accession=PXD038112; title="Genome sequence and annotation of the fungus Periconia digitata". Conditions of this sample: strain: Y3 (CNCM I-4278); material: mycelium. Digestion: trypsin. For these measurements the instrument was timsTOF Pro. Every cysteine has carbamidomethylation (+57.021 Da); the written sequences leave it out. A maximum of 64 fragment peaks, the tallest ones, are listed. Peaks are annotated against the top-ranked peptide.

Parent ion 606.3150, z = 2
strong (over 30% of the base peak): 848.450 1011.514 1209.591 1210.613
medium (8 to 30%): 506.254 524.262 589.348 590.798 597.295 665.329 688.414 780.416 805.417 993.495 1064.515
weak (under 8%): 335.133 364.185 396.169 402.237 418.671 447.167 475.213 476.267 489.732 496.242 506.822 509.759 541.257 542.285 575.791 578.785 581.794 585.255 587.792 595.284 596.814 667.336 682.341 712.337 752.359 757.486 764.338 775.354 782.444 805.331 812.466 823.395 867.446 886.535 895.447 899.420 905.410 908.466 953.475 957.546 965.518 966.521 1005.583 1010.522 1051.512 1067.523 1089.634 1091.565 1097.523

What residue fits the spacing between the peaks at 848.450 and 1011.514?
gap=163.064; residue=tyrosine (Y); residue mass=163.063

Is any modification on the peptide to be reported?
No modification to report.

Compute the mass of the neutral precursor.
In daltons, 1210.615, from (m/z − 1.00728) × 2.

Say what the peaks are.
364.19 b3 | 476.27 y4 | 506.25 y8++ | 589.35 y5 | 688.41 y6 | 848.45 y7 | 993.50 y8-H2O | 1011.51 y8

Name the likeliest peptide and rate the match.
SIYCVIEVTK
Conf.: 99%

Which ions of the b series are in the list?
b3.